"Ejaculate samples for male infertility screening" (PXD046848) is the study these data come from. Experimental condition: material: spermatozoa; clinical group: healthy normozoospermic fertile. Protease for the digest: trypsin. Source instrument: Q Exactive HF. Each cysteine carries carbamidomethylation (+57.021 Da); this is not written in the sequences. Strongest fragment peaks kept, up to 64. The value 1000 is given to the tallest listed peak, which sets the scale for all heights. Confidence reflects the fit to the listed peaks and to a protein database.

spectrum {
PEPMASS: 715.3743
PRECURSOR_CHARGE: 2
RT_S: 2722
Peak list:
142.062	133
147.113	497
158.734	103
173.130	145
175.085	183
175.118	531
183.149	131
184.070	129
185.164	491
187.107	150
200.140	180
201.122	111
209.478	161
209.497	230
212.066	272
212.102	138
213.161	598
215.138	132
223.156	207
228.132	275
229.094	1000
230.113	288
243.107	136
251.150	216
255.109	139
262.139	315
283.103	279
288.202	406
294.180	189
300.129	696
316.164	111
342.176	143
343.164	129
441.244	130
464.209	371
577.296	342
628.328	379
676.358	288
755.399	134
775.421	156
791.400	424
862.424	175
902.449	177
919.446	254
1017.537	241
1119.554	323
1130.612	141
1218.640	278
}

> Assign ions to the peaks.
y1 = 147.113, y2 = 262.139, y3 = 464.209, y4 = 577.296, y5 = 676.358, y6 = 775.421, y8 = 1017.537, y9 = 1130.612, b2 = 229.094, b3 = 300.129, b2-NH3 = 212.066, b3-NH3 = 283.103, int(NQV) = 342.176, int(NQVV) = 441.244

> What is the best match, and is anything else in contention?
NNALNQVVLW[Oxidation]DK
Conf.: 90%

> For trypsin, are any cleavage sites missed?
Zero missed sites.